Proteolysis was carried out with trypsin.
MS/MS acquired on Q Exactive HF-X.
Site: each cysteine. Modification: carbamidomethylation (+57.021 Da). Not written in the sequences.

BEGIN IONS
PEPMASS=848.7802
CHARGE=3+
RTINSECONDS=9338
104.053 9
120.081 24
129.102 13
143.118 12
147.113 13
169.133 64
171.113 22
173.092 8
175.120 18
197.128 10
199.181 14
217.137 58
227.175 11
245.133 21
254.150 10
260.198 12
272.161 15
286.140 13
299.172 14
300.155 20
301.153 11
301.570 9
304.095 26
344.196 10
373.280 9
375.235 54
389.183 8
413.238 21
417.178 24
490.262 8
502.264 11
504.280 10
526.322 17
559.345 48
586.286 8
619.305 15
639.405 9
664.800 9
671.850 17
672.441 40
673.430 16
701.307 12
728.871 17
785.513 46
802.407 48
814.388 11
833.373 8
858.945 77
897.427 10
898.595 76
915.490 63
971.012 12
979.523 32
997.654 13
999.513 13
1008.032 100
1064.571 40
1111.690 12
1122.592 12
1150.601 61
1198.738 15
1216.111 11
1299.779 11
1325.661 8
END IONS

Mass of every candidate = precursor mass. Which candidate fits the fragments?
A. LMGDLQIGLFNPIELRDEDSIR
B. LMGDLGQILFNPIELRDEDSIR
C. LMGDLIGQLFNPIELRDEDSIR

Best fit: B
b and y ions matched in the spectrum: 15 for A, 17 for B and 15 for C.

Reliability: highly likely
Peak assignments: {"175.120": "y1", "375.235": "y3", "490.262": "y4", "619.305": "y5", "502.264": "y8++", "671.850": "y11++", "728.871": "y12++", "802.407": "y13++", "858.945": "y14++", "915.490": "y15++", "979.523": "y16++", "1008.032": "y17++", "1064.571": "y18++", "1150.601": "y20++", "1216.111": "y21++", "245.133": "b2", "417.178": "b4", "301.153": "y5-H2O++", "1325.661": "y11-NH3", "971.012": "y16-NH3++", "999.513": "y17-NH3++", "217.137": "a2", "389.183": "a4", "199.181": "IL-CO internal", "227.175": "IL internal", "286.140": "GDL internal", "299.172": "LGQ internal", "304.095": "MGD internal", "104.053": "imm(M)", "120.081": "imm(F)"}
Probable co-eluting peptide: VATAQDDITGDGTTSNVLIIGELLK, charge 3, m/z 848.78; its peaks: y1 147.113, b2 171.113, y2 260.198, b3 272.161, y3 373.280, y5 559.345, b6 586.286, b7 701.307, y7 785.513, b8 814.388, y8 898.595, y11 1198.738